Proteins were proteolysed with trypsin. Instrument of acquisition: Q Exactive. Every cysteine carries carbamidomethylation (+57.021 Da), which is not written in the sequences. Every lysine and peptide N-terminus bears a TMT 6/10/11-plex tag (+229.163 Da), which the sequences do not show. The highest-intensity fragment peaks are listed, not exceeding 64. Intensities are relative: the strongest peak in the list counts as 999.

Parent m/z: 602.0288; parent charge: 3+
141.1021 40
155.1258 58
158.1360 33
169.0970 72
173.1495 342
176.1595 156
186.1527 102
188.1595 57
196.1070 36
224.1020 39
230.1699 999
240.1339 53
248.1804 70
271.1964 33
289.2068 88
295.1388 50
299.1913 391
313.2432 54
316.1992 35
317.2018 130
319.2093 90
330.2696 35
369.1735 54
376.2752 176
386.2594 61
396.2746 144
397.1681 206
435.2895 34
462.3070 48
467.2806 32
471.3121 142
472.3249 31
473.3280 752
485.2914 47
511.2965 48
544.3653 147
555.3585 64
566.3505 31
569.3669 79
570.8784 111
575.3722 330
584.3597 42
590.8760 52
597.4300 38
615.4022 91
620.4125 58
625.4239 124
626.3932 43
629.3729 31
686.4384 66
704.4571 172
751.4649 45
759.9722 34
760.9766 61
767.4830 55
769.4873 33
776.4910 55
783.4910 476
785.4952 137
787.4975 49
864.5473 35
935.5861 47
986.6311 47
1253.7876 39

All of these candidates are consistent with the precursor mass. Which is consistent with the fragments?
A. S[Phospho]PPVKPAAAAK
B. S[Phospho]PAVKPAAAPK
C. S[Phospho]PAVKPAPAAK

Select B (S[Phospho]PAVKPAAAPK).

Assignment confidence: very strong, 99%
Fragment assignments:
376.2752 → y1
473.3280 → y2
544.3653 → y3
615.4022 → y4
686.4384 → y5
783.4910 → y6
570.8784 → y7(2+)
620.4125 → y8(2+)
704.4571 → y10(2+)
397.1681 → b1
511.2965 → b5(2+)
467.2806 → b3-98
566.3505 → b4-98
462.3070 → b5-98(2+)
369.1735 → a1
569.3669 → parent-98(3+)
240.1339 → internal-PAA
625.4239 → internal-PAVK
230.1699 → intact tag